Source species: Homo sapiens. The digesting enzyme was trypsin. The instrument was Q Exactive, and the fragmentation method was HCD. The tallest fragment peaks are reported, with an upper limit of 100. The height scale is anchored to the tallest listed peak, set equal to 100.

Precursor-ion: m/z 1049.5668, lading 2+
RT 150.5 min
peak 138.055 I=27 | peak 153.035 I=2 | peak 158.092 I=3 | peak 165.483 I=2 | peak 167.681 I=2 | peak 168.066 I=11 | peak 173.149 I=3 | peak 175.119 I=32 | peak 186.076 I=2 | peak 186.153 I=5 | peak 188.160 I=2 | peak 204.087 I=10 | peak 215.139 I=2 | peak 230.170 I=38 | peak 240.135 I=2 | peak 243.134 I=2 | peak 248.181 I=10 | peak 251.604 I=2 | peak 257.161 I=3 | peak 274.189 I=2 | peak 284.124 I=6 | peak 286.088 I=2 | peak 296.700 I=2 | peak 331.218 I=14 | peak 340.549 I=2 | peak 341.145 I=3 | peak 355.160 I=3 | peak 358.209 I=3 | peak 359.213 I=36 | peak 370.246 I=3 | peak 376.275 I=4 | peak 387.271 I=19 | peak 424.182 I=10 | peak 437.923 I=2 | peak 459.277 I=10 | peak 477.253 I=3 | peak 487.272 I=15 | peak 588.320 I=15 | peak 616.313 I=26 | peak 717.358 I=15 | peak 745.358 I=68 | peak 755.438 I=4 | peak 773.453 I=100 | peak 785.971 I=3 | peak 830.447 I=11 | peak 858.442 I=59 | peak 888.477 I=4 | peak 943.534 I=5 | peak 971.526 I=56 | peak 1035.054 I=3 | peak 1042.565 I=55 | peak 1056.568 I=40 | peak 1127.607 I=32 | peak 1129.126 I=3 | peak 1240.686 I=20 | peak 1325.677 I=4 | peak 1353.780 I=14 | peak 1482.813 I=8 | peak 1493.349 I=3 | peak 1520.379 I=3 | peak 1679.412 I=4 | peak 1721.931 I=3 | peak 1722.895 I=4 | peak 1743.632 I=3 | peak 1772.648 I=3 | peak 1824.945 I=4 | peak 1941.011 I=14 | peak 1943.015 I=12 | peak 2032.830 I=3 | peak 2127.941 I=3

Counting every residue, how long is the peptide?
17 residues long.

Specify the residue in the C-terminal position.
The residue is arginine (R).

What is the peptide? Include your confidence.
[TMT6plex]-EQEELLAPADGTVELVR (99%)

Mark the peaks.
  158.092 y1-NH3
  175.119 y1
  215.139 int(EL-CO)
  230.170 tag ion
  240.135 int(APA)
  243.134 int(EL)
  257.161 y2-NH3
  274.189 y2
  284.124 int(PAD)
  331.218 a1
  341.145 int(PADG)
  355.160 int(APAD)
  359.213 b1
  370.246 y3-NH3
  387.271 y3
  459.277 a2
  487.272 b2
  588.320 a3
  616.313 b3
  717.358 a4
  745.358 b4
  755.438 y7-H2O
  773.453 y7
  830.447 a5
  858.442 b5
  888.477 y8
  943.534 a6
  971.526 b6
  1042.565 b7
  1056.568 y10
  1127.607 y11
  1240.686 y12
  1325.677 b10
  1353.780 y13
  1482.813 y14
  1722.895 y16-NH3
  1824.945 b15

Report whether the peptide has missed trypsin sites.
Missed sites: 0.

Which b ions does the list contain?
b1, b2, b3, b4, b5, b6, b7, b10 and b15.